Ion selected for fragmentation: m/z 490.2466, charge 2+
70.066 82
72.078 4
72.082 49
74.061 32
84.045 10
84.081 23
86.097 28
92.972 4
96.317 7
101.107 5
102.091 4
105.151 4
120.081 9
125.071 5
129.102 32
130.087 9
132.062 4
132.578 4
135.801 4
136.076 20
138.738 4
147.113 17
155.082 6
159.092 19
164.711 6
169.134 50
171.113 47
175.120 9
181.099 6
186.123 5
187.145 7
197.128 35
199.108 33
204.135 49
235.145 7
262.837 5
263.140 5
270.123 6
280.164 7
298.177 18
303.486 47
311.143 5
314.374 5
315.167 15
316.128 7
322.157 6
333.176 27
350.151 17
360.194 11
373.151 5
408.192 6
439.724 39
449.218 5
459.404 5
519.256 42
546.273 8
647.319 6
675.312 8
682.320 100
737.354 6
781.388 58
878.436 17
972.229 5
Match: TPVYWEGK
P(correct): 99%
Modified residues: none
Formula: C47H66N10O13
Precursor error: -2.5 ppm
Intensity explained: 82%
Bond coverage: 7 of 7
Stretches of unproven order: none
Fragment matches:
70.066  imm P
72.082  imm V
74.061  a1
84.045  imm E-H2O
84.081  imm K-NH3
101.107  imm K
129.102  y1-H2O
130.087  y1-NH3
136.076  imm Y
147.113  y1
159.092  imm W
169.134  int. PV-CO
171.113  a2
181.099  b2-H2O
186.123  y2-H2O
197.128  int. PV
199.108  b2
204.135  y2
235.145  int. VY-CO
263.140  int. VY
280.164  b3-H2O
298.177  b3
315.167  y3-H2O
316.128  int. WE
322.157  int. YW-CO
333.176  y3
350.151  int. YW
360.194  int. PVY
373.151  int. WEG
439.724  y7²⁺
449.218  int. VYW
519.256  y4
546.273  int. PVYW
647.319  b5
675.312  int. PVYWE
682.320  y5
781.388  y6
878.436  y7

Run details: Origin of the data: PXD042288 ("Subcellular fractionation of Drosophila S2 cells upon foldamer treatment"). Species: Drosophila melanogaster. Experimental condition: material: cultured cells; medium: Schneider's Drosophila medium; time: 48 h. Digestion protease: trypsin. Fragmentation: HCD; instrument: Q Exactive HF.